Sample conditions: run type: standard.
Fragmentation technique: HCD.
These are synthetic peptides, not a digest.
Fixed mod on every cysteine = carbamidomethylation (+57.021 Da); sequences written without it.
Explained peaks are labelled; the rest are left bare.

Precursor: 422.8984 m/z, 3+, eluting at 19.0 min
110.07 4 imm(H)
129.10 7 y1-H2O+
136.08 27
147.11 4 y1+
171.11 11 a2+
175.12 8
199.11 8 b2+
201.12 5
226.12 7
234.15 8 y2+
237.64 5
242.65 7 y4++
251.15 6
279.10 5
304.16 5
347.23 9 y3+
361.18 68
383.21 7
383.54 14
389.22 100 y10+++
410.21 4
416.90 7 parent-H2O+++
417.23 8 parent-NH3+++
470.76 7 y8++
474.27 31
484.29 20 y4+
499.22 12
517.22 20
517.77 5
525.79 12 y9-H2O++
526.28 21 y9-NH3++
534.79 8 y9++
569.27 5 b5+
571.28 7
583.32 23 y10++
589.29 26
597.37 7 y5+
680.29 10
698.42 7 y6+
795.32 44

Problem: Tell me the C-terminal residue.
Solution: The residue is lysine (K).

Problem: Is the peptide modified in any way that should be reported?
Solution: No modifications to list.

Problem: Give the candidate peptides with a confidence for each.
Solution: TPQNQTIHLSK
Confidence: very high, 99%
Another precursor seems to contribute: KDEGSYDLGER, 3+, precursor 423.53. Ions: 175.12 -> y1+, 304.16 -> y2+, 361.18 -> y3+, 474.27 -> y4+, 589.29 -> y5+, 680.29 -> b6+, 795.32 -> b7+